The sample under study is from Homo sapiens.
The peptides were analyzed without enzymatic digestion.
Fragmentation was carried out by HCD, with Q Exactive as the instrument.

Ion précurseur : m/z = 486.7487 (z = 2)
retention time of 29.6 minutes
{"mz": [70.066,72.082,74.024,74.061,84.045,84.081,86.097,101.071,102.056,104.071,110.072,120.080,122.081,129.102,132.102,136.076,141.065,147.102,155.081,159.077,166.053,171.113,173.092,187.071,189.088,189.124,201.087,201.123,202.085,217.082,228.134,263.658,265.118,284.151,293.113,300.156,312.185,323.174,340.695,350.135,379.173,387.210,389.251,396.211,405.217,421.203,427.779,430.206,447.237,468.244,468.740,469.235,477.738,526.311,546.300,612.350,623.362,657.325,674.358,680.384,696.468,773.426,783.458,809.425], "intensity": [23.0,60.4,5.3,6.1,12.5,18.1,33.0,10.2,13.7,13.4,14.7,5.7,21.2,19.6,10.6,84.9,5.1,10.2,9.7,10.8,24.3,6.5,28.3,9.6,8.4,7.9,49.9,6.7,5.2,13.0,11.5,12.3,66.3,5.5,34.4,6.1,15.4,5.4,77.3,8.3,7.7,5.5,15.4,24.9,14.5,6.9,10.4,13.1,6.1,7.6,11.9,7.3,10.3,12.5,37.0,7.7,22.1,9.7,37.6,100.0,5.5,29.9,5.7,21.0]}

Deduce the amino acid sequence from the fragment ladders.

Precursor neutral mass is 971.483 Da (m/z 486.7487, charge state 2+).

y series from the C-terminal end, starting value H2O + H+ (19.018):
y1 132.102: +113.084 = L/I
y3 389.251: +257.149 = a mass that would fit E + K, or R + T
y4 526.311: +137.060 = H
y5 623.362: +97.051 = P
y6 680.384: +57.022 = G
y7 809.425: +129.041 = E
End of the y ladder to MH+: 163.07 = Y

b ladder, read from the N-terminal end, beginning with a proton (1.007):
b2 293.113: +292.106 = a mass that would fit E + Y
b3 350.135: +57.022 = G

So far the sequence reads YEGPH[257.149 Da]L, with masses in place of the unread parts. Any L could be I.

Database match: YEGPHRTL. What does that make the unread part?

The gap of 257.149 is RT, calculated 257.149.
Peptide mass: 971.482 Da (calculated).

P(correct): 0.99
Explained peaks:
70.066: immonium P
74.061: immonium T
84.045: immonium E-H2O
86.097: immonium L/I
102.056: immonium E
110.072: immonium H
132.102: y1
136.076: immonium Y
155.081: int(GP)
159.077: int(EG-CO)
187.071: int(EG)
263.658: y4++
265.118: a2
293.113: b2
312.185: y5++
340.695: y6++
350.135: b3
389.251: y3
396.211: y7-H2O++
405.217: y7++
421.203: b7++
526.311: y4
623.362: y5
680.384: y6
809.425: y7